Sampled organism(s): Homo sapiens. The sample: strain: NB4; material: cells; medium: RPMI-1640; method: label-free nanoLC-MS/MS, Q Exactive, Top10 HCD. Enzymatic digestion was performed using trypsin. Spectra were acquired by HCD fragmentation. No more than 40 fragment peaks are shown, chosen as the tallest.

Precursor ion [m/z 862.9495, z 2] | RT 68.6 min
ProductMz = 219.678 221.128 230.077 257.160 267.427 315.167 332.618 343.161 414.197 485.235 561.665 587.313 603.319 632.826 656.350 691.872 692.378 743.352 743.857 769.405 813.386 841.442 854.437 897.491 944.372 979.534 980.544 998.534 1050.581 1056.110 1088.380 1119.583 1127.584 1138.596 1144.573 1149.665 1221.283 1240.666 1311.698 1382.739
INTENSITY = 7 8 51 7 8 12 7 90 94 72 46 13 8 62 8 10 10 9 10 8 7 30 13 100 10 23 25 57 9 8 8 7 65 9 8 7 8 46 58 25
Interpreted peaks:
- 587.313: y5
- 897.491: y8
- 998.534: y9
- 1127.584: y10
- 1240.666: y11
- 1311.698: y12
- 656.350: y12++
- 1382.739: y13
- 691.872: y13++
- 230.077: b2
- 343.161: b3
- 414.197: b4
- 485.235: b5
- 257.160: y2-H2O
- 315.167: a3
- 854.437: parent-NH3++
- 692.378: y13++ isotope
Ranking:
  [+43.0058]-DALAALETPGRPSQQK | 99%
Modifications: carbamylation on the N-terminus | Elemental formula: C72H121N23O26 | Monoisotopic mass: 1723.8853 Da | Precursor mass error: -0.5 ppm | Share of listed intensity explained: 69% | Backbone bonds with an ion: 8 of 15 | From protein: DNA topoisomerase 2-binding protein 1 (TOPBP1, Q92547)